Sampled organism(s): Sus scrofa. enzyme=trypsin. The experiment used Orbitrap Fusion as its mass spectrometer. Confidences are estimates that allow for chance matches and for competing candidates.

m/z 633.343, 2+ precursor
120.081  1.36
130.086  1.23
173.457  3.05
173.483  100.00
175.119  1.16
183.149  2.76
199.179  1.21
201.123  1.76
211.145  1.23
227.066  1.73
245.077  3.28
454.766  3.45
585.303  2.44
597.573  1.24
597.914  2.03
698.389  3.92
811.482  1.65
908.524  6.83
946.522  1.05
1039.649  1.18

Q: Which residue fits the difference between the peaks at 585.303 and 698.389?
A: The two peaks differ by 113.086; this matches leucine or isoleucine (L/I), residue mass 113.084.

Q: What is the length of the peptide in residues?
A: 11 residues long.

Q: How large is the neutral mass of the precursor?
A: The calculation (m/z − 1.00728) × 2 returns 1264.671 Da.

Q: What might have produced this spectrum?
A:
#1 EDLPIIGSFFK [secure]

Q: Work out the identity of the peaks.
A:
| m/z | ion |
|---|---|
| 908.52 | y8 |
| 698.39 | y6 |
| 454.77 | y8++ |
| 245.08 | b2 |
| 585.30 | y5 |
| 227.07 | b2-H2O |
| 120.08 | immonium F |
| 130.09 | y1-NH3 |

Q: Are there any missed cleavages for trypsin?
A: Zero missed sites.

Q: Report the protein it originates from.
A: Transport and Golgi organization protein 1 homolog (A0A8D1DHG8), residues 915 to 925 (not unique: other genes encoding it, 18).